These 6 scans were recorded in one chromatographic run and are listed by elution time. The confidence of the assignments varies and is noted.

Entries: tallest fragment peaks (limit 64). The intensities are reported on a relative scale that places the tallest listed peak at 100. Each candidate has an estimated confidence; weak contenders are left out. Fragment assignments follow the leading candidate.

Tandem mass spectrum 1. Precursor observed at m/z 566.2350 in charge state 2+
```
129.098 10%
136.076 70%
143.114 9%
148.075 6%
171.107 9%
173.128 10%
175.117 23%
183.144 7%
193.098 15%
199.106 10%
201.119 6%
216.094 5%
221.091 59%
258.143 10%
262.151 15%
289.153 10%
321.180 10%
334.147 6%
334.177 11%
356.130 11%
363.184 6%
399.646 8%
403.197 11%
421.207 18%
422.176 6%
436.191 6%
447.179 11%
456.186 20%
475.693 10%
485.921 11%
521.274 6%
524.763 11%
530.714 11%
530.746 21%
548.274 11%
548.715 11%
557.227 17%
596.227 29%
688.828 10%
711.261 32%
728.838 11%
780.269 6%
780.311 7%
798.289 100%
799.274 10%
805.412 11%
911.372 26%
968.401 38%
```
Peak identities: 136.076 immonium Y, 175.117 y1, 193.098 a2, 221.091 b2, 258.143 internal-GLS, 262.151 y2, 334.177 b3, 356.130 y5^2, 399.646 y6^2, 403.197 b4-H2O, 421.207 b4, 422.176 y3, 447.179 y7-H2O^2, 456.186 y7^2, 475.693 y8-H2O^2, 557.227 p-H2O^2, 596.227 y4, 711.261 y5, 780.269 y6-H2O, 798.289 y6, 911.372 y7, 968.401 y8
Possible sequences:
1. YGLSDC[Propionamide]C[Carbamidomethyl]SR, 90%
Molecular formula: C44H70N14O17S2
Share of listed intensity explained: 70%
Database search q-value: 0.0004
Observed mass: 1130.455 Da

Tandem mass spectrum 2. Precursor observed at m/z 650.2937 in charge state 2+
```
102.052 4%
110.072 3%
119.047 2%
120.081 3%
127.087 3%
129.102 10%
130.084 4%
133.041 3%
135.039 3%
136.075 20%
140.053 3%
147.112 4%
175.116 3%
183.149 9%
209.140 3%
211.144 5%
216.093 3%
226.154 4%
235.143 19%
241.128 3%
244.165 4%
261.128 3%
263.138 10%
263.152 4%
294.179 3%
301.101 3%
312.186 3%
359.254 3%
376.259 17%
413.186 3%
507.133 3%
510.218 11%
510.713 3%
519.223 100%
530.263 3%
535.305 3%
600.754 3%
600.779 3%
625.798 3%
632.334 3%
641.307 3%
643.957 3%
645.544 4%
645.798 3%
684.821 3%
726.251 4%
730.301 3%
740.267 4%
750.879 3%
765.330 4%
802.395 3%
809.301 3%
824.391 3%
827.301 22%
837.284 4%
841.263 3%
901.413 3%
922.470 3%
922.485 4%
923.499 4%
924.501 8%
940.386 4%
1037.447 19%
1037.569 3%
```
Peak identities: 129.102 y1-H2O, 130.084 y1-NH3, 133.041 immonium C(cam), 136.075 immonium Y, 147.112 y1, 183.149 internal-PL-CO, 211.144 internal-PL, 235.143 a2, 263.138 b2, 507.133 internal-C[Propionamide]C[Carbamidomethyl]GD, 510.218 y9-H2O^2, 510.713 y9-NH3^2, 519.223 y9^2, 600.754 y10^2, 740.267 y6, 809.301 y7-H2O, 827.301 y7, 940.386 y8, 1037.447 y9
Possible sequences:
1. VYPLSSC[Propionamide]C[Carbamidomethyl]GDK, 70%
Observed mass: 1298.573 Da

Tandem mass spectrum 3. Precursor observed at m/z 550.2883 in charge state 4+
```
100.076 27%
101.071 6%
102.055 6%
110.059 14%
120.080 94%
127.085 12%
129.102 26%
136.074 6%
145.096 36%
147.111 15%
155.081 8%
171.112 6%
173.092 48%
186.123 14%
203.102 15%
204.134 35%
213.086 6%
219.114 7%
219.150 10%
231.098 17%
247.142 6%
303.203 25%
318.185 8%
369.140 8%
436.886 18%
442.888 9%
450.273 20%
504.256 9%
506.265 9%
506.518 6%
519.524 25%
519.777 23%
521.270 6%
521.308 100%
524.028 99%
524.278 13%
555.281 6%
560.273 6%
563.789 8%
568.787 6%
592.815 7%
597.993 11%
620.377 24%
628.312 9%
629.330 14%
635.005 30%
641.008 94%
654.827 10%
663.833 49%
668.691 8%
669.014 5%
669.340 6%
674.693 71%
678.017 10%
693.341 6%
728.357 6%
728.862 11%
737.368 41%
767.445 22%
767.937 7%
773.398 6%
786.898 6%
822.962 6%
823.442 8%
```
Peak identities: 101.071 immonium Q, 102.055 immonium E, 120.080 immonium F, 129.102 y1-H2O, 145.096 a2, 147.111 y1, 155.081 b2-H2O, 173.092 b2, 186.123 y2-H2O, 204.134 y2, 303.203 y3, 450.273 y4, 521.308 y5, 620.377 y6, 767.445 y7
Possible sequences:
1. ATEEQLK[Carbamidomethyl]TVMENFVAFVGK, 10%
2. ATE[Carbamidomethyl]EQLKTVMENFVAFVGK, 10%
3. ATEE[Carbamidomethyl]QLKTVMENFVAFVGK, 10%
4. ATEEQLKTVME[Carbamidomethyl]NFVAFVGK, 5%
Observed mass: 2197.124 Da

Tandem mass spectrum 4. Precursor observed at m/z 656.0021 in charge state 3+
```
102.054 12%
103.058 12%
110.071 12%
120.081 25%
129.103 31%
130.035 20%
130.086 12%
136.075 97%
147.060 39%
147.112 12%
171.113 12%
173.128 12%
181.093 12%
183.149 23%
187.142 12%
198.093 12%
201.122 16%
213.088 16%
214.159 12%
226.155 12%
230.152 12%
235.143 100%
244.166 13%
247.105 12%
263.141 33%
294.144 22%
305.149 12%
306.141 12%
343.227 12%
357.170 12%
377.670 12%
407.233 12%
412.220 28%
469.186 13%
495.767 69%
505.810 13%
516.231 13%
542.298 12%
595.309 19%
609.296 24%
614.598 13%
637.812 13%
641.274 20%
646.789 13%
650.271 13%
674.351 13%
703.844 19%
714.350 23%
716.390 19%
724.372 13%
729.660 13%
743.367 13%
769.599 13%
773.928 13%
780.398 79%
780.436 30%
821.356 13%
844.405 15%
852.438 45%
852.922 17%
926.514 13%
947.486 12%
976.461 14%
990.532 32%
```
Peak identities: 129.103 y1-H2O, 130.086 y1-NH3, 136.075 immonium Y, 147.112 y1, 171.113 internal-LG, 173.128 internal-TV-CO, 201.122 internal-TV, 230.152 y2-CH4SO, 235.143 a2, 263.141 b2, 294.144 y2, 407.233 y3, 412.220 internal-PTVN, 495.767 y9^2, 542.298 b5-H2O, 595.309 y5, 637.812 y11-H2O^2, 674.351 b6, 703.844 y12^2, 780.398 y7, 852.438 y15^2, 976.461 b8, 990.532 y9
Possible sequences:
1. VYPTVNC[Propionamide]QPLGQTSLM[Oxidation]K, 75%
Observed mass: 1964.984 Da

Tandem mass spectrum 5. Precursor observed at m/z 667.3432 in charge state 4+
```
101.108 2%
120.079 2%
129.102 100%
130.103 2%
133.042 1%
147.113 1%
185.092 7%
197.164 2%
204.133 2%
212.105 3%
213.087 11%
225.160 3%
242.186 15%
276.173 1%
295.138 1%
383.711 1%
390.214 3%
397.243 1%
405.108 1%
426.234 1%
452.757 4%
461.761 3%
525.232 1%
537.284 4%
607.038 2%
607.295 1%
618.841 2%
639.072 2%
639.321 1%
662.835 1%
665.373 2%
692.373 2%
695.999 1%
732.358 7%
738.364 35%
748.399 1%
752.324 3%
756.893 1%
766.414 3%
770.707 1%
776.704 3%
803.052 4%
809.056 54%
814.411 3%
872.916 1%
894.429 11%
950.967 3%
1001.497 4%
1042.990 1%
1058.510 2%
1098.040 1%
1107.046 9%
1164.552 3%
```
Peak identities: 120.079 immonium F, 242.186 a3, 383.711 y6^2, 662.835 p-H2O^4, 665.373 y5, 748.399 y6-H2O, 766.414 y6
Possible sequences:
1. AVVEVDESGTQAAAATGMVITFK[Carbamidomethyl]SAR, 30%
Observed mass: 2665.344 Da

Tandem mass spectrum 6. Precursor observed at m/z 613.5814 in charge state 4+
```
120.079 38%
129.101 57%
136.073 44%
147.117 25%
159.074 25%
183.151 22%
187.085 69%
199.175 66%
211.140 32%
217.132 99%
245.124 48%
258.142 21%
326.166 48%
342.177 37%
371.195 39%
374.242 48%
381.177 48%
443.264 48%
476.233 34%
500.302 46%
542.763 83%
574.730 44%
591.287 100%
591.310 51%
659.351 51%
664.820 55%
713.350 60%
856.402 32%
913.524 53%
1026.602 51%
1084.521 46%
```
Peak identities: 120.079 immonium F, 371.195 internal-LQE, 542.763 y9^2, 591.287 y10^2, 664.820 y11^2, 713.350 y12^2, 856.402 y7, 913.524 b8, 1026.602 b9, 1084.521 y9
Possible sequences:
1. LLQEKFPGIPFPLDAAVE[Methyl]C[Carbamidomethyl]HR, 30%
Observed mass: 2450.296 Da

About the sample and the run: Digestion: trypsin. Fragmentation mode: HCD.